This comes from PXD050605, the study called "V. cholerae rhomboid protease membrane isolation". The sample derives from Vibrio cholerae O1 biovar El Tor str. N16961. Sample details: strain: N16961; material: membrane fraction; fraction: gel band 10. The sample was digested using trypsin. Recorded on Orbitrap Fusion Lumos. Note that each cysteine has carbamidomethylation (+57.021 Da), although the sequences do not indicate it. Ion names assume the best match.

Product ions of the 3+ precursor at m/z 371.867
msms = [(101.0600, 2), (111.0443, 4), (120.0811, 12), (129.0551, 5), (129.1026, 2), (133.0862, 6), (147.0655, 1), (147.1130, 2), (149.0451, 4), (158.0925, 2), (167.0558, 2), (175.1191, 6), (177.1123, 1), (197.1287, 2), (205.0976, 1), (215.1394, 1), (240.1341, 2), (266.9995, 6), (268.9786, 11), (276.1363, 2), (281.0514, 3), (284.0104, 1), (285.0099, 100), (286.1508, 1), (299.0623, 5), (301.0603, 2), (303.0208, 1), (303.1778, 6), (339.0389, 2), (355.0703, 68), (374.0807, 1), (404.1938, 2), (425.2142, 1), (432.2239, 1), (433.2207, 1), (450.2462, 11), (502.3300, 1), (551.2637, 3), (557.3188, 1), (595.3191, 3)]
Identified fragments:
120.0811  Imm-F
158.0925  y1-NH3
175.1191  y1
276.1363  b2
286.1508  y3-NH3
303.1778  y3
404.1938  b3
433.2207  y4-NH3
450.2462  y4
551.2637  b4
Match: M[+15.9949]KQFIFGAR [confident, 99%]
Chemical formula: C51H80N14O12S
Calculated mass: 1112.5801 Da
Protein: Small ribosomal subunit protein uS2 (rpsB, Q9KPV2)
Taxon: Vibrio cholerae
Precursor neutral mass: 1112.579 Da